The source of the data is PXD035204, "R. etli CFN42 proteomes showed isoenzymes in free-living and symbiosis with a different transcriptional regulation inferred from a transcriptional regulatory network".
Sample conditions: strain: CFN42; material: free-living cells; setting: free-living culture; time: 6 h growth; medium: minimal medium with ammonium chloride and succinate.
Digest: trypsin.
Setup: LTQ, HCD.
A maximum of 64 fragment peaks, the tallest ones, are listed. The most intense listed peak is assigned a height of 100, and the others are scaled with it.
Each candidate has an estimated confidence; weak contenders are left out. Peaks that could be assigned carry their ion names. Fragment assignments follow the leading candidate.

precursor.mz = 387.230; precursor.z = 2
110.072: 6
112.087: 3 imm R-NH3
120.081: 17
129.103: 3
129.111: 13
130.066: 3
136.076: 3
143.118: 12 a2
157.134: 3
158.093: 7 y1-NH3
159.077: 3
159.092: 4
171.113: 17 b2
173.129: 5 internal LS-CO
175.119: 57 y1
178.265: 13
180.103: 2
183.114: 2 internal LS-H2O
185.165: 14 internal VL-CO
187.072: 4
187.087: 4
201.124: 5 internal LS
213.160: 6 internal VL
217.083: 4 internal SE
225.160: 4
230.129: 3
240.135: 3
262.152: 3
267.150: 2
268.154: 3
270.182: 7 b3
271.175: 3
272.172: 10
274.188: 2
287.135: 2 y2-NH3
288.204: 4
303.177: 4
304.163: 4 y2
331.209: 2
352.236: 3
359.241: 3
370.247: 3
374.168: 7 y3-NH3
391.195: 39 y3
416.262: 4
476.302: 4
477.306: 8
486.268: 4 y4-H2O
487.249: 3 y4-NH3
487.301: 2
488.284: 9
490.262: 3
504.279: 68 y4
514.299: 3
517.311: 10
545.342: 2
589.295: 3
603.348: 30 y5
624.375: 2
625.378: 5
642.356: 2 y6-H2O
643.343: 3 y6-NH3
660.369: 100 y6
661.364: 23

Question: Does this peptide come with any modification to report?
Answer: Negative.

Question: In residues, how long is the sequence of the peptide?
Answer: It has 7 residues.

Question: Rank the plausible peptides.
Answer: LGVLSER - 99%

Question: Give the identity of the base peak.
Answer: That peak, m/z 660.369, is y6: the last 6 residues (GVLSER), charge 1+.

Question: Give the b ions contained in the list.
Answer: b2 and b3.